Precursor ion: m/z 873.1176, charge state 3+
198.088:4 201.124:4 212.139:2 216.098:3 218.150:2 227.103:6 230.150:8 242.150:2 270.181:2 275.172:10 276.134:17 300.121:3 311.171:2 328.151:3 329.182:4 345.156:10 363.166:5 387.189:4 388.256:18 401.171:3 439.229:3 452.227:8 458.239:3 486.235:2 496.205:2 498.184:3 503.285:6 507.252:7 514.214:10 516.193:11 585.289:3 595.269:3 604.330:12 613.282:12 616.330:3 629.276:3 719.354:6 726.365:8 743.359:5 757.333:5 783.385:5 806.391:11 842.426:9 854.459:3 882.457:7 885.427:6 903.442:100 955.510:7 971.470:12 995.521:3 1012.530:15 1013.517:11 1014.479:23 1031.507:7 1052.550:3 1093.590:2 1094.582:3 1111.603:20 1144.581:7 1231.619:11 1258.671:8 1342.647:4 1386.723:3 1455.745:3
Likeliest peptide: TKPETGEVIGVFQSLQPSDTDLGAK
P(correct): 99%
Modifications: none | Chemical formula: C114H185N29O41 | Precursor mass error: +1.0 ppm | Bonds covered: 18 of 24 | Protein match: 33 kDa subunit of oxygen evolving system of photosystem II (LOC100811386, C6T7N2) | Taxon: Glycine max | Observed mass: 2616.331 Da | Order not shown by the fragments: T1-K2, P3-E7, A24-K25
Identified fragments:
- 218.150: y2
- 275.172: y3
- 388.256: y4
- 503.285: y5
- 604.330: y6
- 719.354: y7
- 806.391: y8
- 903.442: y9
- 452.227: y9++
- 1031.507: y10
- 1144.581: y11
- 1231.619: y12
- 230.150: b2
- 743.359: b7
- 842.426: b8
- 955.510: b9
- 1012.530: b10
- 1111.603: b11
- 1258.671: b12
- 1386.723: b13
- 201.124: y2-NH3
- 885.427: y9-H2O
- 1014.479: y10-NH3
- 507.252: y10-H2O++
- 1342.647: y13-NH3
- 212.139: b2-H2O
- 1093.590: b11-H2O
- 1094.582: b11-NH3
- 1455.745: b14-H2O
- 198.088: internal QS-H2O
- 216.098: internal QS
- 227.103: internal PE
- 242.150: internal LQ
- 270.181: internal VIG
- 276.134: internal FQ
- 300.121: internal PSD
- 311.171: internal QSL-H2O
- 328.151: internal PET
- 329.182: internal QSL
- 345.156: internal FQS-H2O
- 363.166: internal FQS
- 387.189: internal TGEV
- 514.214: internal PETGE
- 516.193: internal PSDTD
- 613.282: internal PETGEV
- 629.276: internal PSDTDL

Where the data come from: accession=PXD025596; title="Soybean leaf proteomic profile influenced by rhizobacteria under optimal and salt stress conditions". Sample organism: Glycine max. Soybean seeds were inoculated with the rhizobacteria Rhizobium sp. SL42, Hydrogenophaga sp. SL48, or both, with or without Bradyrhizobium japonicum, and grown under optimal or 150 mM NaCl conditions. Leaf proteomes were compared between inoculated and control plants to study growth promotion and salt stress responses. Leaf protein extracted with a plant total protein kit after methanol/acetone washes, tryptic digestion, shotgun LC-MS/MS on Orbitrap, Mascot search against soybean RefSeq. Recorded for this sample: material: leaf; setting: growth chamber, vermiculite; time: 28 days after planting. Digestion enzyme: trypsin. What were the spectra measured on? Q Exactive HF.